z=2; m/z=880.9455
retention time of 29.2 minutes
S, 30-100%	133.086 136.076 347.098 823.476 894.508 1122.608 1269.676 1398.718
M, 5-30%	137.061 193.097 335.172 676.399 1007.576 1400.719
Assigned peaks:
y6: 676.40
y7: 823.48
y8: 894.51
y9: 1007.58
y10: 1122.61
y11: 1269.68
y12: 1398.72
immonium Y: 136.08
Sequences that fit:
1. AAGYEFDIAFTSVLTR (90%)
Modifications: none; Formula: C81H121N19O25; Calculated mass: 1759.8781 Da; Error: -0.9 ppm; Neutral mass: 1759.876 Da

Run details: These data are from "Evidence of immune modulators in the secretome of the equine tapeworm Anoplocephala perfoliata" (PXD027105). Enzyme used for proteolysis: trypsin. Run on Q Exactive HF.